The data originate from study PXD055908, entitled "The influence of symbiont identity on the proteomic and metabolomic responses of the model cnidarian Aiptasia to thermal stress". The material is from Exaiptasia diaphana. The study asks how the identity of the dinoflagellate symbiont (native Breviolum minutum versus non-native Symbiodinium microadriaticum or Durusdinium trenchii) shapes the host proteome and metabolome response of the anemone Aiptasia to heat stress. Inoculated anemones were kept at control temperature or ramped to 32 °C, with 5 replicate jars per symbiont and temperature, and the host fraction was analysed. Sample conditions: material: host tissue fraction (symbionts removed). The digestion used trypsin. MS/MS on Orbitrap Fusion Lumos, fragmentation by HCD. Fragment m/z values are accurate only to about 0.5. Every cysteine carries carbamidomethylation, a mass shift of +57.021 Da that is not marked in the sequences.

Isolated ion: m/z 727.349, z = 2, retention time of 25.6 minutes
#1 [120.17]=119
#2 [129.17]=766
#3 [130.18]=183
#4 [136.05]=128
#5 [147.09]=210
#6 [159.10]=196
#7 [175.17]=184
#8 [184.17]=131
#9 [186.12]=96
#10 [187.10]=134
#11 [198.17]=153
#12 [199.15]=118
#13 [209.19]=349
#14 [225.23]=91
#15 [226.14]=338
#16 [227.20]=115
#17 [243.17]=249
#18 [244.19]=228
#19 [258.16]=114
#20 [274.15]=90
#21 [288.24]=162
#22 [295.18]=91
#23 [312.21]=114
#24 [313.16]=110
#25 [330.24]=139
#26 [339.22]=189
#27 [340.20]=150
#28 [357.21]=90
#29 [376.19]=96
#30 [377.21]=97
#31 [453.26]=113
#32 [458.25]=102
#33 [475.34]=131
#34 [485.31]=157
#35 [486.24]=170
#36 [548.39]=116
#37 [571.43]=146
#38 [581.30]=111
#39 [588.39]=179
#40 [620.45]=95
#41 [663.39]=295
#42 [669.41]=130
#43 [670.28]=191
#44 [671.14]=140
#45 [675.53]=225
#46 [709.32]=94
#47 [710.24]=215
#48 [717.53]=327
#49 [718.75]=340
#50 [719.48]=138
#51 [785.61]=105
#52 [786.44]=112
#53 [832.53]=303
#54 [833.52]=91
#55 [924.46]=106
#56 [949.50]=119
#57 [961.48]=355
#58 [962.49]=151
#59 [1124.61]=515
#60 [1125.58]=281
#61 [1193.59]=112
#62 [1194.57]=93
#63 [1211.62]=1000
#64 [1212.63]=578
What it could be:
- NKSYEDEINSVR, 0.99
PTMs: none
Calculated mass: 1452.6845 Da
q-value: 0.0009
From protein: Uncharacterized protein (A0A913XQA7)
Protein positions: 969-980
Organism: Exaiptasia diaphana
Neutral mass: 1452.683 Da
Order not shown by the fragments: N1-K2, N9-S10
What each peak is:
#1 [120.17]=119 [unassigned]
#2 [129.17]=766 [unassigned]
#3 [130.18]=183 [unassigned]
#4 [136.05]=128 [Y immonium]
#5 [147.09]=210 [unassigned]
#6 [159.10]=196 [unassigned]
#7 [175.17]=184 [y1+]
#8 [184.17]=131 [unassigned]
#9 [186.12]=96 [unassigned]
#10 [187.10]=134 [unassigned]
#11 [198.17]=153 [unassigned]
#12 [199.15]=118 [unassigned]
#13 [209.19]=349 [unassigned]
#14 [225.23]=91 [b2-H2O+]
#15 [226.14]=338 [b2-NH3+]
#16 [227.20]=115 [unassigned]
#17 [243.17]=249 [b2+]
#18 [244.19]=228 [unassigned]
#19 [258.16]=114 [unassigned]
#20 [274.15]=90 [y2+]
#21 [288.24]=162 [unassigned]
#22 [295.18]=91 [unassigned]
#23 [312.21]=114 [b3-H2O+]
#24 [313.16]=110 [unassigned]
#25 [330.24]=139 [b3+]
#26 [339.22]=189 [unassigned]
#27 [340.20]=150 [unassigned]
#28 [357.21]=90 [unassigned]
#29 [376.19]=96 [unassigned]
#30 [377.21]=97 [unassigned]
#31 [453.26]=113 [unassigned]
#32 [458.25]=102 [y4-NH3+]
#33 [475.34]=131 [y4+]
#34 [485.31]=157 [unassigned]
#35 [486.24]=170 [unassigned]
#36 [548.39]=116 [unassigned]
#37 [571.43]=146 [unassigned]
#38 [581.30]=111 [unassigned]
#39 [588.39]=179 [y5+]
#40 [620.45]=95 [unassigned]
#41 [663.39]=295 [unassigned]
#42 [669.41]=130 [unassigned]
#43 [670.28]=191 [unassigned]
#44 [671.14]=140 [unassigned]
#45 [675.53]=225 [unassigned]
#46 [709.32]=94 [a6+]
#47 [710.24]=215 [unassigned]
#48 [717.53]=327 [y6+]
#49 [718.75]=340 [precursor-H2O++]
#50 [719.48]=138 [unassigned]
#51 [785.61]=105 [unassigned]
#52 [786.44]=112 [unassigned]
#53 [832.53]=303 [y7+]
#54 [833.52]=91 [y7+ 13C]
#55 [924.46]=106 [unassigned]
#56 [949.50]=119 [unassigned]
#57 [961.48]=355 [y8+]
#58 [962.49]=151 [unassigned]
#59 [1124.61]=515 [y9+]
#60 [1125.58]=281 [y9+ 13C]
#61 [1193.59]=112 [y10-H2O+]
#62 [1194.57]=93 [unassigned]
#63 [1211.62]=1000 [y10+]
#64 [1212.63]=578 [y10+ 13C]